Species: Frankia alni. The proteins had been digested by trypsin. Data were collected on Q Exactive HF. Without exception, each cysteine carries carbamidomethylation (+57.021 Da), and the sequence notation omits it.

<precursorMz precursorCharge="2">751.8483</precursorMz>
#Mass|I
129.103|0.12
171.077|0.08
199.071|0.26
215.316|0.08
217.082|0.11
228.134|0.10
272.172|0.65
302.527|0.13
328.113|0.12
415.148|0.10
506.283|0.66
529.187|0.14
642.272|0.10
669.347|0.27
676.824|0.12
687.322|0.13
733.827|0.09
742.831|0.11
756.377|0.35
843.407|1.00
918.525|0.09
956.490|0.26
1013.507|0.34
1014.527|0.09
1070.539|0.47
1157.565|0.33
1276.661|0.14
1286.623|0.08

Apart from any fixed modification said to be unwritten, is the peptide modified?
The answer is no.

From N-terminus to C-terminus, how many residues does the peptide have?
Residue count: 14.

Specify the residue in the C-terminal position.
Arginine, i.e. R.

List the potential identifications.
ESESGGLSSYPHPR
Assignment confidence: near certain
Could also be: n/a

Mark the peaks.
272.172 (y(2)); 506.283 (y(4)); 669.347 (y(5)); 756.377 (y(6)); 843.407 (y(7)); 956.490 (y(8)); 1013.507 (y(9)); 1070.539 (y(10)); 1157.565 (y(11)); 1286.623 (y(12)); 687.322 (y(13)(2+)); 217.082 (b(2)); 199.071 (b(2)-H2O); 328.113 (b(3)-H2O); 415.148 (b(4)-H2O); 529.187 (b(6)-H2O); 642.272 (b(7)-H2O); 742.831 (parent-H2O(2+)); 228.134 (internal GGL)